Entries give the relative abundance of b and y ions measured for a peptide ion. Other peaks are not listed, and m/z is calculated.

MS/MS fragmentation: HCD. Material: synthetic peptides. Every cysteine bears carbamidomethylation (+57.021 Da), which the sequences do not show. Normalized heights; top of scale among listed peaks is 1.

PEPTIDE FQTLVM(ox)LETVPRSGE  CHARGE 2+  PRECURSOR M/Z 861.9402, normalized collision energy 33
```
148.060 0.01 y1
205.082 0.01 y2
276.134 0.66 b2
292.114 0.01 y3
377.182 0.39 b3
448.215 0.04 y4
490.266 0.08 b4
545.268 1.00 y5
567.777 0.01 y10++
589.334 0.04 b5
617.311 0.01 y11++
644.336 0.18 y6
724.377 0.01 y13++
736.370 0.02 b6
745.384 0.35 y7
849.454 0.01 b7
874.427 0.34 y8
978.496 0.01 b8
987.511 0.35 y9
1134.546 0.31 y10
1233.614 0.18 y11
1346.698 0.08 y12
1447.746 0.12 y13
```

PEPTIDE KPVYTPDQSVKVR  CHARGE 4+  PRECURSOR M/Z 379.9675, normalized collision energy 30
```
175.119 0.25 y1
201.645 0.01 y3++
226.155 0.17 b2
274.187 0.14 y2
294.695 0.02 y5++
310.179 0.32 y8+++
325.223 0.33 b3
358.724 0.12 y6++
402.282 0.25 y3
415.228 0.02 b11+++
416.238 0.32 y7++
431.238 0.01 y11+++
464.764 1.00 y8++
488.287 0.84 b4
501.351 0.13 y4
515.288 0.04 y9++
588.383 0.35 y5
589.334 0.06 b5
646.354 0.01 y11++
716.441 0.27 y6
831.468 0.31 y7
928.521 0.01 y8
```

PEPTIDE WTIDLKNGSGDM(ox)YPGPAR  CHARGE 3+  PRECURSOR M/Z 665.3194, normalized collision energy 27
```
175.119 0.10 y1
249.145 0.29 y5++
288.134 0.23 b2
343.209 0.05 y3
400.230 0.11 y4
404.195 0.03 y7++
497.283 1.00 y5
516.245 0.04 b4
594.288 0.06 b11++
629.329 0.05 b5
660.346 0.20 y6
667.806 0.05 b12++
683.314 0.18 y13++
739.856 0.20 y14++
797.370 0.36 y15++
797.864 0.20 b14++
807.382 0.08 y7
853.912 0.65 y16++
904.436 0.53 y17++
979.430 0.06 y9
1123.484 0.06 y11
1187.569 0.02 b11
1237.527 0.09 y12
1334.604 0.02 b12
```

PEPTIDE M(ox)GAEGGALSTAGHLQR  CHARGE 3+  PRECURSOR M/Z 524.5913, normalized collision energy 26
```
175.119 0.06 y1
205.064 0.49 b2
276.101 0.39 b3
277.164 0.08 y4++
303.178 0.07 y2
305.675 0.03 y5++
341.193 0.03 y6++
391.717 0.12 y7++
405.144 0.16 b4
416.262 0.07 y3
435.233 0.23 y8++
491.775 0.13 y9++
527.294 0.08 y10++
553.320 0.11 y4
555.804 0.32 y11++
584.315 1.00 y12++
590.224 0.09 b7
610.342 0.35 y5
648.836 0.95 y13++
681.379 0.18 y6
684.355 0.36 y14++
703.308 0.05 b8
712.866 0.39 y15++
782.427 0.18 y7
869.459 0.33 y8
982.543 0.08 y9
1110.601 0.02 y11
```

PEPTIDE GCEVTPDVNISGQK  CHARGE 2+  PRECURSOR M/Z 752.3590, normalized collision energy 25
```
147.113 0.02 y1
218.059 0.28 b2
275.171 0.01 y2
332.193 0.03 y3
347.102 0.48 b3
373.214 0.01 y7++
419.225 0.10 y4
446.170 0.23 b4
479.254 0.07 y9++
529.777 0.06 y10++
532.309 0.02 y5
547.218 0.34 b5
579.312 0.01 y11++
643.833 0.02 y12++
644.271 0.01 b6
646.352 0.07 y6
723.848 0.01 y13++
745.420 0.04 y7
759.298 0.01 b7
858.366 0.02 b8
860.447 0.03 y8
957.500 1.00 y9
972.409 0.01 b9
1058.548 0.49 y10
1085.493 0.01 b10
1157.616 0.13 y11
1172.525 0.01 b11
1229.547 0.01 b12
1286.659 0.06 y12
1357.605 0.01 b13
```

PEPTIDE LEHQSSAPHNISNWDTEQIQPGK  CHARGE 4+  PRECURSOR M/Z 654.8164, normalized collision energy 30
```
147.113 0.14 y1
204.134 0.15 y2
243.134 0.07 b2
301.187 1.00 y3
380.193 0.09 b3
429.246 0.13 y4
508.251 0.07 b4
508.256 0.07 y9++
542.330 0.16 y5
551.257 0.13 b10++
595.283 0.05 b5
606.612 0.07 b16+++
607.799 0.18 b11++
651.315 0.13 b12++
670.388 0.24 y6
708.337 0.41 b13++
753.353 0.11 b7
799.431 0.11 y7
801.376 0.14 b14++
850.405 0.08 b8
858.890 0.20 b15++
900.479 0.21 y8
909.414 0.07 b16++
973.935 0.07 b17++
1015.505 0.08 y9
1037.964 0.07 b18++
```

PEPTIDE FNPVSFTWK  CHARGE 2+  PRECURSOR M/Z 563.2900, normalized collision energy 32
```
147.113 0.09 y1
262.119 0.60 b2
333.192 0.20 y2
359.171 0.02 b3
384.208 0.01 y6++
432.734 0.92 y7++
434.240 0.23 y3
458.240 0.01 b4
489.756 0.02 y8++
545.272 0.01 b5
581.308 0.11 y4
668.340 0.68 y5
767.409 0.24 y6
864.461 1.00 y7
978.504 0.03 y8
```

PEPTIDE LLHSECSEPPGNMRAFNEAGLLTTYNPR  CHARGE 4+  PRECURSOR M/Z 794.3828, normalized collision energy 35
```
175.119 0.44 y1
227.175 0.08 b2
272.172 0.25 y2
364.234 0.31 b3
386.215 0.16 y3
451.266 0.10 b4
549.278 0.42 y4
580.309 0.08 b5
650.326 0.47 y5
733.330 0.07 b20+++
740.340 0.10 b6
751.373 1.00 y6
827.372 0.07 b7
864.457 0.43 y7
956.414 0.30 b8
1035.462 0.14 b18++
1061.529 0.19 y19++
1099.491 0.15 b20++
```

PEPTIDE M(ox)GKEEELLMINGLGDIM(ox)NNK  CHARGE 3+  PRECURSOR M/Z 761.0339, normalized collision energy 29
```
147.113 0.22 y1
167.083 0.06 b3++
261.156 0.15 y2
375.199 0.10 y3
417.189 0.07 b7++
473.731 0.19 b8++
522.234 0.23 y4
539.251 0.12 b9++
635.318 0.22 y5
681.326 0.20 b12++
724.865 0.05 y13++
807.367 1.00 y7
833.371 0.32 b7
920.451 0.16 y8
946.455 0.32 b8
977.472 0.42 y9
1077.495 0.47 b9
1091.515 0.30 y10
1204.599 0.09 y11
```